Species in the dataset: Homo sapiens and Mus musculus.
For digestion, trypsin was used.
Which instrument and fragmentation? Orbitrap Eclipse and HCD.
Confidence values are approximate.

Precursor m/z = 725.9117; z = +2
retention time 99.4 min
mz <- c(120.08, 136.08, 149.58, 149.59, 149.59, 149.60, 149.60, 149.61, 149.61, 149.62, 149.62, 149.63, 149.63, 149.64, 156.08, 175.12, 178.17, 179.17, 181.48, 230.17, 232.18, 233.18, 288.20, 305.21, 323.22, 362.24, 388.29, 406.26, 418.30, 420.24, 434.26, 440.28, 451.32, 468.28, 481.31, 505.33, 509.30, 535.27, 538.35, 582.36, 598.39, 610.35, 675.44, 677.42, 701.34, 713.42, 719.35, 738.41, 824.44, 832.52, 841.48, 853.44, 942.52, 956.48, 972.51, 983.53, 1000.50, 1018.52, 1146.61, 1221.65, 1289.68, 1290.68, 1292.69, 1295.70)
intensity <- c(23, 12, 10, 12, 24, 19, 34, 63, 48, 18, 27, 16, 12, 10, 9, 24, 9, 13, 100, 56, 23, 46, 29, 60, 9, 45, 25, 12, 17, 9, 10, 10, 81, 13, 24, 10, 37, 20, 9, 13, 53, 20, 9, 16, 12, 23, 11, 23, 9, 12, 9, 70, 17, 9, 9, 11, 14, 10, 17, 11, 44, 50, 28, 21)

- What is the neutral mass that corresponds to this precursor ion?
  Neutral mass: 1449.809 Da; formula: (m/z − 1.00728) × 2.

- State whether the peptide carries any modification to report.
  Yes. To be listed: a TMTpro tag on the N-terminus and a TMTpro tag on K7.

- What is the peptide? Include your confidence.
  - [TMTpro]-GFTQDFK[TMTpro] - 0.99

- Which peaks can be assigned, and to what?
  451.32 = y1 | 853.44 = b5 | 305.21 = whole tag | 598.39 = y2 | 362.24 = b1 | 509.30 = b2 | 481.31 = a2 | 738.41 = b4 | 713.42 = y3 | 120.08 = immonium F | 610.35 = b3 | 942.52 = y5 | 1000.50 = b6 | 582.36 = a3 | 841.48 = y4 | 972.51 = a6 | 824.44 = y4-NH3

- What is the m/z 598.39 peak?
  The peak at m/z 598.39 is the ion y2, which here means the last 2 residues (FK), charge 1+.

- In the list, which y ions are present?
  y1, y2, y3, y4 and y5.